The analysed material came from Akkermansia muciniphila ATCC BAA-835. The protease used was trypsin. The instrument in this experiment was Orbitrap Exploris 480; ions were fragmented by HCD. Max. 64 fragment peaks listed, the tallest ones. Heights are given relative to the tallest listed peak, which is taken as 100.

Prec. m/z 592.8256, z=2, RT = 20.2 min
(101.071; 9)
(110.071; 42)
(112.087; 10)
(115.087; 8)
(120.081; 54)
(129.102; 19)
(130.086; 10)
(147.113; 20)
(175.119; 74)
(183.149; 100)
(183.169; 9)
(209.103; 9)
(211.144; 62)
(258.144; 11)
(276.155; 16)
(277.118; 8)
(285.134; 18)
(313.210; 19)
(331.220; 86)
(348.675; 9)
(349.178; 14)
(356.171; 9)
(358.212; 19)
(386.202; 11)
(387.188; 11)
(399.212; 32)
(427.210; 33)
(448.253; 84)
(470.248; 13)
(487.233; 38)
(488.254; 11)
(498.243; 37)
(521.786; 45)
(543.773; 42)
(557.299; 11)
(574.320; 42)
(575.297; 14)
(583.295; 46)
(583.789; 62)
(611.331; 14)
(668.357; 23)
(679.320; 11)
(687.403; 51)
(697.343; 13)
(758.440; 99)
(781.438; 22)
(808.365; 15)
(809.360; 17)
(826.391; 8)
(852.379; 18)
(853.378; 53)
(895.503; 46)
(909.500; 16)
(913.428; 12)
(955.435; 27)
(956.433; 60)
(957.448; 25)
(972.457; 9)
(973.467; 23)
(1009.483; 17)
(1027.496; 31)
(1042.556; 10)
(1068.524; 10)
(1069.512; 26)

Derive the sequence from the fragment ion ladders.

Precursor neutral mass is 1183.637 Da (m/z 592.8256, charge state 2+).

y ladder (C-terminus first), start = water + proton (19.018):
y1 147.113: +128.095 = K
y2 276.155: +129.042 = E
y? 574.320: +298.165 = a gap, left open
y? 687.403: +113.083 = L/I
y? 758.440: +71.037 = A
y? 895.503: +137.063 = H
y? 1042.556: +147.053 = F
Difference between MH+ and the last y ion: 142.09 = tentatively A + A

b ions, from the N-terminus, starting at a proton (1.007):
b? 427.210: +426.203 = a gap, left open
b? 498.243: +71.033 = A
b? 611.331: +113.088 = L/I
b? 668.357: +57.026 = G
b? 781.438: +113.081 = L/I
b? 909.500: +128.062 = Q
Last b ion to MH+ minus water: 257.13 = a gap that fits A + W, or E + K, or R + T (order open)

The steps fix (142.09 Da)FHALGLQEK, where a mass stands for residues that they leave open. Any L could be I.

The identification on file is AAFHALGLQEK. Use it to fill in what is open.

Gap 142.09 -> AA (142.074)
The whole peptide comes to 1183.635 Da, against 1183.637 measured.

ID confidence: 99%
Peak assignments:
  147.113 y1
  276.155 y2
  574.320 y5
  687.403 y6
  758.440 y7
  895.503 y8
  448.253 y8 2+
  1042.556 y9
  521.786 y9 2+
  557.299 y10 2+
  427.210 b4
  498.243 b5
  611.331 b6
  668.357 b7
  781.438 b8
  909.500 b9
  129.102 y1-H2O
  130.086 y1-NH3
  258.144 y2-H2O
  386.202 y3-H2O
  387.188 y3-NH3
  115.087 a2
  399.212 a4
  470.248 a5
  356.171 int(AFH)
  101.071 Imm-Q
  110.071 Imm-H
  120.081 Imm-F